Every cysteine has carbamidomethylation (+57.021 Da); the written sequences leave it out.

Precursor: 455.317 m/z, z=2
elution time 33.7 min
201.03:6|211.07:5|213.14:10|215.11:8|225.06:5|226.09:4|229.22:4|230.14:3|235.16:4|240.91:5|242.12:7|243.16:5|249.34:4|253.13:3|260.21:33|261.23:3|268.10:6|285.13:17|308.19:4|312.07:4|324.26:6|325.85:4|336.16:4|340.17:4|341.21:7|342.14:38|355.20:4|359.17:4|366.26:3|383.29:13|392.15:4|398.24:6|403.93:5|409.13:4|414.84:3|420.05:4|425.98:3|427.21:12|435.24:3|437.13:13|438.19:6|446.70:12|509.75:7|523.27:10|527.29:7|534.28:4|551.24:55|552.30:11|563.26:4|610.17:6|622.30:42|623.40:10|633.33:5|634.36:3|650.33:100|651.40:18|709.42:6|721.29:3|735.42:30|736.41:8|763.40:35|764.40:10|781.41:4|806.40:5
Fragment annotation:
- y2 +LK, 260.21
- y3 +V, 359.17
- y5 +PA, 527.29
- b3 +RLI, 383.29
- b5 +PA, 551.24
- b6 +V, 650.33
- b7 +L, 763.40
- y3-H2O, 341.21
- y3-NH3, 342.14
- b2-NH3, 253.13
- b3-NH3, 366.26
- b5-NH3, 534.28
- b6-NH3, 633.33
- a3, 355.20
- a5, 523.27
- a7 or y7-H2O, 735.42
- b5 iso1, 552.30
- b6 iso1, 651.40
- b7 iso1, 764.40
What it could be:
  RLIPAVLK - 98%
Modifications: none
Molecular formula: C43H80N12O9
Intensity explained: 57%
Backbone bonds with an ion: 4 of 7
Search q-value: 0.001
Species: Bacillus subtilis
Measured neutral mass: 908.619 Da
Stretches of unproven order: R1-I3, P4-A5

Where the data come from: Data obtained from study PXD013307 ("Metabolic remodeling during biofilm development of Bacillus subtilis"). Species: Bacillus subtilis subsp. subtilis NCIB 3610 = ATCC 6051 = DSM 10. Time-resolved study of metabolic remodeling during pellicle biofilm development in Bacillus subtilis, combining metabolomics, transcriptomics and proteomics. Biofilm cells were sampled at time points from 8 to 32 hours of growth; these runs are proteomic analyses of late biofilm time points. Experimental condition: strain: NCIB 3610; material: pellicle biofilm cells; time: 28 h. The digesting enzyme was trypsin. Fragmentation method: HCD. Fragments were measured at unit resolution, so match them within 0.5 m/z.